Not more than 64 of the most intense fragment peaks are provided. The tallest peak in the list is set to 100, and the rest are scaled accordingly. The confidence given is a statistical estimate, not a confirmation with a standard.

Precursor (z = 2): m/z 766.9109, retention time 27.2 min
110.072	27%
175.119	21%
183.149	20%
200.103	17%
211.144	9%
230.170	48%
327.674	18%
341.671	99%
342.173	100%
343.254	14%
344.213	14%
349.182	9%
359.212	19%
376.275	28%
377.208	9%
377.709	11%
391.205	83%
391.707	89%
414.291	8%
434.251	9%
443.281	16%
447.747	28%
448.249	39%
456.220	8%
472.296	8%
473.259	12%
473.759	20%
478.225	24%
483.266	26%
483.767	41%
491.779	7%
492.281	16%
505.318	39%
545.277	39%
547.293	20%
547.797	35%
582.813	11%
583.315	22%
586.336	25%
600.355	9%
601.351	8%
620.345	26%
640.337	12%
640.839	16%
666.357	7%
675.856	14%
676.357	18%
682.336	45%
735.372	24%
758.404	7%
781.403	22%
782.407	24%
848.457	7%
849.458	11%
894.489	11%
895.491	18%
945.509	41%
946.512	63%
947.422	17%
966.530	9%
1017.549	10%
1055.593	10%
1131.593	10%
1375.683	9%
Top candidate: [TMT6plex]-EIQVQIDESSR
Confidence: 0.90
Competing matches: none
Molecular formula: C61[13C]4H110N17[15N]O24; Precursor mass error: +1.8 ppm; Share of listed intensity explained: 10%; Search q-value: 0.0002; Precursor neutral mass: 1531.807 Da
Interpreted peaks: y(1) at 175.12 | y(3) at 349.18 | y(4) at 478.23 | b(1) at 359.21 | b(2) at 472.30 | b(3) at 600.36 | b(7) at 1055.59 | cleaved tag at 230.17
Likely also present: [TMT6plex]-EADHVIAQANAPLDDEK[TMT6plex] (3+, m/z 765.41): y(1) at 376.28 | y(2) at 505.32 | b(3) at 545.28 | y(3) at 620.35 | b(4) at 682.34 | y(4) at 735.37 | b(5) at 781.40 | y(5) at 848.46 | b(6) at 894.49 | y(6) at 945.51

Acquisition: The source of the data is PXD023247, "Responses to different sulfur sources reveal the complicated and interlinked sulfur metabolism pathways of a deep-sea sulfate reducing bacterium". Sample: Oceanidesulfovibrio marinus. Experimental condition: run type: fraction series; strain: CS1; material: cells. The digestion used trypsin. Data were collected with HCD fragmentation on Q Exactive Plus.